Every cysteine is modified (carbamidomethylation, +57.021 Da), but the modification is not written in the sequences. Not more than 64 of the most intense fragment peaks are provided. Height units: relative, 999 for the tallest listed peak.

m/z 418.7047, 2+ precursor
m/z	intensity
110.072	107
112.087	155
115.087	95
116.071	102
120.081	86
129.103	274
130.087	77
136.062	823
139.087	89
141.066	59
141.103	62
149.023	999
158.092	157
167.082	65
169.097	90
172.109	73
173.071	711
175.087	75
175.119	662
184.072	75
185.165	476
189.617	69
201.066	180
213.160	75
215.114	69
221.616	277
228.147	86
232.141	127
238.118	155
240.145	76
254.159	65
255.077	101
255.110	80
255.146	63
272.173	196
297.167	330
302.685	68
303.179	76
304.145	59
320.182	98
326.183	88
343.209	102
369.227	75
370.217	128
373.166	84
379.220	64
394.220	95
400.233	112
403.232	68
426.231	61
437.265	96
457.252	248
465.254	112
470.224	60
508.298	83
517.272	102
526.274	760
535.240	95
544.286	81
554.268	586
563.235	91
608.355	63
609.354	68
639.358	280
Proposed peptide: VLS[Phospho]GGPAR
Confidence in the match: confident
Mods: phosphorylation on S3
Monoisotopic mass: 835.3953 Da
Mass error: -0.6 ppm
Bonds covered: 5 of 7
From protein: Serine/threonine-protein kinase psk1 (stk-11, V5IPI0)
Location: 107-114
Taxon: Neurospora crassa
Neutral mass: 835.395 Da
Residues whose order the peaks leave open: V1-L2, P6-A7
Peak assignments: 112.09: imm(R-NH3), 158.09: y1-NH3, 175.12: y1, 185.17: a2, 213.16: b2, 228.15: y2-H2O, 320.18: y7-H3PO4^2+, 326.18: y3-NH3, 343.21: y3, 400.23: y4, 457.25: y5, 526.27: y6-H3PO4, 639.36: y7-H3PO4

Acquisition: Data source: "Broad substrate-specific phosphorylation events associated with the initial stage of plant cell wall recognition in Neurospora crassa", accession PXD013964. Sample species: Neurospora crassa. Conditions of this sample: strain: FGSC 2489; genotype: wild type; medium: Vogel's salts, pre-grown on 2% sucrose; treatment: D-glucose; dose: 2 mM; time: 2 minute; extract: IMAC phosphopeptide enrichment. Peptides were produced with trypsin as the protease. Acquisition instrument: Q Exactive.